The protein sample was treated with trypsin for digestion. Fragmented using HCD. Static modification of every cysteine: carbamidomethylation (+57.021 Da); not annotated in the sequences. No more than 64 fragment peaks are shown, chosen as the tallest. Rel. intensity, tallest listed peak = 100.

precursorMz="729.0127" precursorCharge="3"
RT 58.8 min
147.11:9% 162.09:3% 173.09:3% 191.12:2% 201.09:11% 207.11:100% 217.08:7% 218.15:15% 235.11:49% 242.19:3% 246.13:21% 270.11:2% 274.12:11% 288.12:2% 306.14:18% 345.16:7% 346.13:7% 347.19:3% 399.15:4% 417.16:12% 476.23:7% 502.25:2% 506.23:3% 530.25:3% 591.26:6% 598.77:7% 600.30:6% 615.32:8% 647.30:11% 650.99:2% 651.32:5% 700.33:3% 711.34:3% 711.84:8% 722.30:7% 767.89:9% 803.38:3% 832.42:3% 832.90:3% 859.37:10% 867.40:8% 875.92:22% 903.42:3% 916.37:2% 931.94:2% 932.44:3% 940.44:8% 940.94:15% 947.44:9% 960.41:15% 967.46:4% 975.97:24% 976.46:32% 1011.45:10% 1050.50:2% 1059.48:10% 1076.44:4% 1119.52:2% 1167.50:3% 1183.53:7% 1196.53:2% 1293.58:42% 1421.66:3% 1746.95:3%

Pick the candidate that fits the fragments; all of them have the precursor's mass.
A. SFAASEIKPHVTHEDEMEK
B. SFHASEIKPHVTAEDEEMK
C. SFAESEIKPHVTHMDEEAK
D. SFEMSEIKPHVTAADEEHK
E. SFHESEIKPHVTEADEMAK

C.

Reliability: very high
Identified fragments: 147.11 y1 | 218.15 y2 | 347.19 y3 | 476.23 y4 | 591.26 y5 | 722.30 y6 | 859.37 y7 | 960.41 y8 | 1059.48 y9 | 530.25 y9++ | 1196.53 y10 | 598.77 y10++ | 1293.58 y11 | 647.30 y11++ | 1421.66 y12 | 711.34 y12++ | 767.89 y13++ | 832.42 y14++ | 875.92 y15++ | 940.44 y16++ | 975.97 y17++ | 235.11 b2 | 306.14 b3 | 867.40 y15-NH3++ | 931.94 y16-NH3++ | 967.46 y17-NH3++ | 1011.45 b18-NH3++ | 207.11 a2 | 173.09 internal-AE-CO | 201.09 internal-AE | 217.08 internal-ES | 242.19 internal-IK | 270.11 internal-AES-H2O | 288.12 internal-AES | 346.13 internal-ESE | 417.16 internal-AESE | 932.44 y16-NH3++ M+1 | 940.94 y16++ M+1 | 976.46 y17++ M+1